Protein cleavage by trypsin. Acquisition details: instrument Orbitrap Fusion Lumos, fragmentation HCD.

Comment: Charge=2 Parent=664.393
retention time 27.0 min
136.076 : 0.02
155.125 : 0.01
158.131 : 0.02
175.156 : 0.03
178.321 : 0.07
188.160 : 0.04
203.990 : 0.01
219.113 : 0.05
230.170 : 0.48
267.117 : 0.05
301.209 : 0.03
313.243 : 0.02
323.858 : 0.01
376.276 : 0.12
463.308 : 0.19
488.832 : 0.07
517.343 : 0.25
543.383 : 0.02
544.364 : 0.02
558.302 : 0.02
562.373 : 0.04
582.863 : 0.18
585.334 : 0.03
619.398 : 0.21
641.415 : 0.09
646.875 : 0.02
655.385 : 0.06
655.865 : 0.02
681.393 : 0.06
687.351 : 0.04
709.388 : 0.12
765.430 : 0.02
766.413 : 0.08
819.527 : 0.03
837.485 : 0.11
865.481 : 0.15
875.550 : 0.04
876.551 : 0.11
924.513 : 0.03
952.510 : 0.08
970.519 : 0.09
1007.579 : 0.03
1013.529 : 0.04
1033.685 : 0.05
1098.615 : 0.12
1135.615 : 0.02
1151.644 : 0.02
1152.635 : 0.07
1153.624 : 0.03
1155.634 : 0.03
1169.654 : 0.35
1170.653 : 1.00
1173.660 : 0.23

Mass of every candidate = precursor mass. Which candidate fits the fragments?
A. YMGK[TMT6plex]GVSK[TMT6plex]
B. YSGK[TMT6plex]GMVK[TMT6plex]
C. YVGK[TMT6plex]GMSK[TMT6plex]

A

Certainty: 0.99
Peak assignments: 136.076 imm. Y | 230.170 whole tag | 267.117 a2 | 376.276 y1 | 463.308 y2 | 488.832 y5++ | 517.343 y6++ | 544.364 y3-H2O | 562.373 y3 | 582.863 y7++ | 619.398 y4 | 655.385 parent-H2O++ | 681.393 a4 | 709.388 b4 | 766.413 b5 | 837.485 a6 | 865.481 b6 | 924.513 a7 | 952.510 b7 | 1033.685 y6